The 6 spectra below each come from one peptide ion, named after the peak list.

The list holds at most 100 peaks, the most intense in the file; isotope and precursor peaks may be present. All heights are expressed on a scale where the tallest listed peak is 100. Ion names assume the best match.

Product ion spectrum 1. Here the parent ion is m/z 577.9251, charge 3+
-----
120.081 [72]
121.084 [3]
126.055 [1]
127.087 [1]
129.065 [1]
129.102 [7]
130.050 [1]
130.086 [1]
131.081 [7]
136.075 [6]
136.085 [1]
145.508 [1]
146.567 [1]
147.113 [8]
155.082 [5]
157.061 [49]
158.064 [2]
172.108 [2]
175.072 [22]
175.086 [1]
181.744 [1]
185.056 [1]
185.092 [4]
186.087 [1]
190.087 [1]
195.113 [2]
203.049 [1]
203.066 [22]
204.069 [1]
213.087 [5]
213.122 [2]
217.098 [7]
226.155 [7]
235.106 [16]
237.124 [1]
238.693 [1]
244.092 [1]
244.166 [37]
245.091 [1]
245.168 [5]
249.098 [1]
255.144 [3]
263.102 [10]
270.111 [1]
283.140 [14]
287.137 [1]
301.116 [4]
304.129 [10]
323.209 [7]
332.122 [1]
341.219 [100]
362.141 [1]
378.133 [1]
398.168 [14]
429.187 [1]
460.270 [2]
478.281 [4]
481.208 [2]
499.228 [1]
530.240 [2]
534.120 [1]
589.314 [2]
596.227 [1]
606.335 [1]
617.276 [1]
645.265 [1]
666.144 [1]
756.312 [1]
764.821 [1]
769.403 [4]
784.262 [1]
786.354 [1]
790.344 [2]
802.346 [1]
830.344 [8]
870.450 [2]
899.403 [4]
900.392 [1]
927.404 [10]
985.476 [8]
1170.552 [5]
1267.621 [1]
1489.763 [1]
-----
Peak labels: 120.08 -> immonium F, 121.08 -> immonium F M+1, 127.09 -> int PG-CO, 129.10 -> y(1)-H2O, 130.09 -> y(1)-NH3, 136.08 -> immonium Y, 147.11 -> y(1), 155.08 -> int PG, 175.07 -> a(2), 185.06 -> b(2)-H2O, 185.09 -> int DP-CO, 186.09 -> int GQ, 195.11 -> int PP, 203.07 -> b(2), 204.07 -> b(2) M+1, 213.09 -> int DP, 226.16 -> y(2)-H2O, 235.11 -> int DF-CO, 244.09 -> int QD, 244.17 -> y(2), 245.17 -> y(2) M+1, 263.10 -> int DF, 270.11 -> int DPG, 283.14 -> int PGQ, 301.12 -> int GQD, 323.21 -> y(3)-H2O, 332.12 -> b(3)-H2O, 341.22 -> y(3), 378.13 -> int DFD, 398.17 -> int DPGQ, 429.19 -> int YQH, 460.27 -> y(4)-H2O, 478.28 -> y(4), 530.24 -> int TYQH, 589.31 -> y(5)-NH3, 606.34 -> y(5), 769.40 -> y(6), 870.45 -> y(7), 985.48 -> y(8), 1170.55 -> y(10), 1267.62 -> y(11)
Putative peptide: SDFDPGQDTYQHPPK
P(correct): 99%
Not ruled out: nothing close

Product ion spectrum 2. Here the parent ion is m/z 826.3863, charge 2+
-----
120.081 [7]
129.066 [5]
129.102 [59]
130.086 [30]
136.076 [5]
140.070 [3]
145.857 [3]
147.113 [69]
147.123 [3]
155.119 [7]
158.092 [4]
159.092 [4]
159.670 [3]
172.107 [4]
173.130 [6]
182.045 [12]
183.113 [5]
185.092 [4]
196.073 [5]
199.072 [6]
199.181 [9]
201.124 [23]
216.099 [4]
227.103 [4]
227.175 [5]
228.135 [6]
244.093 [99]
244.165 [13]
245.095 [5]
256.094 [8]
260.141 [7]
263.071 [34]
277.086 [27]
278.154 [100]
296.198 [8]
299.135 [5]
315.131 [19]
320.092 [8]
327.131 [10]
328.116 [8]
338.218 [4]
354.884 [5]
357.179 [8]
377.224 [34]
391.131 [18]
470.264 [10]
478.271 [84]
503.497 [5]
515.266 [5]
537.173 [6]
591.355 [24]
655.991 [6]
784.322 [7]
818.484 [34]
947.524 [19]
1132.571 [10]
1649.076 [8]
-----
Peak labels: 129.07 -> b(2), 129.10 -> y(1)-H2O, 130.09 -> y(1)-NH3, 147.11 -> y(1), 173.13 -> int TV-CO, 183.11 -> int TV-H2O, 199.18 -> int IL-CO, 201.12 -> int TV, 216.10 -> a(3), 227.18 -> int IL, 228.14 -> int NI, 244.09 -> b(3), 245.10 -> b(3) M+1, 260.14 -> y(2)-H2O, 263.07 -> int DM(ox), 277.09 -> int M(ox)E, 278.15 -> y(2), 315.13 -> int ENA, 320.09 -> int GDM(ox), 327.13 -> b(4)-CH4SO, 357.18 -> int ENI, 377.22 -> y(3), 391.13 -> b(4), 470.26 -> int ENIL, 478.27 -> y(4), 591.36 -> y(5), 818.48 -> y(7), 947.52 -> y(8)
Putative peptide: AGDM(ox)ENAENILTVMK
P(correct): 99%
Not ruled out: nothing close

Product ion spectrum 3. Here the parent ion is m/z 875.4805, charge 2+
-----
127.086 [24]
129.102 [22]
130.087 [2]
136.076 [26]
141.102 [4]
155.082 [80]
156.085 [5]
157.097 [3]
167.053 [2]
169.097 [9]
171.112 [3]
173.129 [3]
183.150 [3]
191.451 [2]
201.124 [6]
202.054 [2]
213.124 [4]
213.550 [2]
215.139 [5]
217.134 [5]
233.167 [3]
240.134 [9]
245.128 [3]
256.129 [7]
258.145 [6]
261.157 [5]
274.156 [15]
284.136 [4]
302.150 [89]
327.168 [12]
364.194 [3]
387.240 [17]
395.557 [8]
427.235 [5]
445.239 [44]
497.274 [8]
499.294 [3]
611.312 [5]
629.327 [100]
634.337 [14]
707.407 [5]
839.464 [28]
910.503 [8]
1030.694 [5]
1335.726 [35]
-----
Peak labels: 127.09 -> a(2), 129.10 -> y(1)-H2O, 130.09 -> y(1)-NH3, 141.10 -> int PA-CO, 155.08 -> b(2), 156.09 -> b(2) M+1, 169.10 -> int PA, 171.11 -> int AV, 217.13 -> int PF-CO, 240.13 -> int SAV-H2O, 245.13 -> int PF, 256.13 -> int PAS, 258.15 -> int SAV, 261.16 -> y(2), 274.16 -> a(3), 302.15 -> b(3), 327.17 -> int PASA, 427.24 -> y(4)-H2O, 445.24 -> y(4), 497.27 -> int PASAVA, 611.31 -> y(6)-H2O, 629.33 -> y(6), 839.46 -> y(8), 910.50 -> y(9), 1335.73 -> y(14)
Putative peptide: GPFLPASAVAPIPSPSNK
P(correct): 90%
Not ruled out: nothing close

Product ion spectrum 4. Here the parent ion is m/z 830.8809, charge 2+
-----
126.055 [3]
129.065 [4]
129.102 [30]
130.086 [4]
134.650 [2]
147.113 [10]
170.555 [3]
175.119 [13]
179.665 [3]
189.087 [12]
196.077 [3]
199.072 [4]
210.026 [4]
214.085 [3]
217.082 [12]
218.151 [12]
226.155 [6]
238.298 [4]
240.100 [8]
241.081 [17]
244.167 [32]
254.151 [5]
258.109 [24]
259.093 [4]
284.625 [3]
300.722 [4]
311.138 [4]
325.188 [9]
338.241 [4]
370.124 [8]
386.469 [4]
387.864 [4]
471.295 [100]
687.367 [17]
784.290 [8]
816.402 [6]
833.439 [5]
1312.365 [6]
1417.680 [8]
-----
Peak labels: 129.10 -> y(1)-H2O, 130.09 -> y(1)-NH3, 147.11 -> y(1), 189.09 -> a(2), 199.07 -> b(2)-H2O, 217.08 -> b(2), 218.15 -> y(2), 240.10 -> int EQ-H2O, 241.08 -> int EE-H2O, 254.15 -> int PGV, 258.11 -> int EQ, 259.09 -> int EE, 325.19 -> int PGVA, 471.30 -> y(5), 687.37 -> y(7), 816.40 -> y(8)
Putative peptide: SEQEEELESEPGVAK
P(correct): 90%
Not ruled out: nothing close

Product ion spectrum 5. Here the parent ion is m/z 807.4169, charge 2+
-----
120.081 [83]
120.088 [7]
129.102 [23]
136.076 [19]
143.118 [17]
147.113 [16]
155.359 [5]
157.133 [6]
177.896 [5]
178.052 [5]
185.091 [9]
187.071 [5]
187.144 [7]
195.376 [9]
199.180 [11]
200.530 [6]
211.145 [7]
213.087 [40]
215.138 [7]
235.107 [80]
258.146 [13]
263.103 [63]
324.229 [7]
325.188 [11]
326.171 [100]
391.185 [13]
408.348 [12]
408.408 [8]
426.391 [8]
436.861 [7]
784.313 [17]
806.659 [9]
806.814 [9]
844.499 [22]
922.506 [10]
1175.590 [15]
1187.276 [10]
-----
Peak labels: 129.10 -> y(1)-H2O, 147.11 -> y(1), 185.09 -> a(2), 213.09 -> b(2), 258.15 -> y(2)-H2O, 324.23 -> int PLI, 326.17 -> b(3), 391.19 -> y(3), 1175.59 -> y(10)
Putative peptide: DPLILEEQLTADEK
P(correct): 90%
Not ruled out: nothing close

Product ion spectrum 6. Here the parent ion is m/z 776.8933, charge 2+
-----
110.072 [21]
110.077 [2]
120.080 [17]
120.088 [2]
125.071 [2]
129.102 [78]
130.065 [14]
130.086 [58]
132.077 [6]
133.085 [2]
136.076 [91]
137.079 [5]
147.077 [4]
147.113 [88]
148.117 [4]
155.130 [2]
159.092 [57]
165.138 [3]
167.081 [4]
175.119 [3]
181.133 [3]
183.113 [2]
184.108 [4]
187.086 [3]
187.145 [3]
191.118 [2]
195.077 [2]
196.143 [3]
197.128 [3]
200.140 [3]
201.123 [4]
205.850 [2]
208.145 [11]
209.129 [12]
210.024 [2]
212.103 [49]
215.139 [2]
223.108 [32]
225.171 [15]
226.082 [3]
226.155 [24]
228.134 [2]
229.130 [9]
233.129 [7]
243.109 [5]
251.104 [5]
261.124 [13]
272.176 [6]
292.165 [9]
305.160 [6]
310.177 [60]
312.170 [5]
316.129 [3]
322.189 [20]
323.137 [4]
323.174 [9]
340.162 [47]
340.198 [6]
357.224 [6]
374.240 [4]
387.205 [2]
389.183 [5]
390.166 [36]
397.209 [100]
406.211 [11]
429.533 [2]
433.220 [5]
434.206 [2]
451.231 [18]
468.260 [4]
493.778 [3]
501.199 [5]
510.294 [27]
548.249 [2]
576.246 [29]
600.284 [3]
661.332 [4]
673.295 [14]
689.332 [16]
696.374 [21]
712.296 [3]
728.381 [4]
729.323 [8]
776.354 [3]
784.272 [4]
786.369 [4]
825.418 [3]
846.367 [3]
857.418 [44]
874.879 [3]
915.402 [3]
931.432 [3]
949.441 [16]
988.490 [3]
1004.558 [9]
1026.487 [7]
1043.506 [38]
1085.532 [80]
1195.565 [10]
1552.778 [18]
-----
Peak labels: 129.10 -> y(1)-H2O, 130.09 -> y(1)-NH3, 136.08 -> immonium Y, 137.08 -> immonium Y M+1, 147.11 -> y(1), 148.12 -> y(1) M+1, 159.09 -> immonium W, 183.11 -> int IS-H2O, 184.11 -> int PN-CO, 201.12 -> int IS, 208.15 -> b(2)-H2O, 209.13 -> b(2)-NH3, 212.10 -> int PN, 223.11 -> int SY-CO, 226.16 -> b(2), 233.13 -> int PY-CO, 243.11 -> int NQ, 251.10 -> int SY, 261.12 -> int PY, 292.17 -> y(2)-H2O, 310.18 -> y(2), 316.13 -> int EW, 322.19 -> b(3)-H2O, 323.17 -> b(3)-NH3, 340.16 -> int PNQ, 340.20 -> b(3), 387.21 -> int WIS, 389.18 -> int QPY, 390.17 -> int PYE, 397.21 -> y(3), 451.23 -> b(4)-NH3, 468.26 -> b(4), 510.29 -> y(4), 576.25 -> int PYEW, 689.33 -> int PYEWI, 696.37 -> y(5), 728.38 -> b(6), 729.32 -> int PNQPYE, 825.42 -> y(6), 857.42 -> b(7), 988.49 -> y(7), 1026.49 -> b(8)-NH3, 1043.51 -> b(8), 1085.53 -> y(8), 1195.57 -> y(9)-H2O, 1552.78 -> precursor
Putative peptide: KPNQPYEWISYK
P(correct): 99%
Not ruled out: nothing close

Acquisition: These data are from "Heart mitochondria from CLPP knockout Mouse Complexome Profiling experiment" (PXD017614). Organism: Mus musculus. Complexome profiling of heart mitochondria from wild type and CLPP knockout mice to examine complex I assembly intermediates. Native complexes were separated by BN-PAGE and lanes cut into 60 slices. Enzyme: trypsin. Spectra were acquired on Q Exactive. Processing: isotope clusters collapsed and converted to charge 1; other peaks left as measured.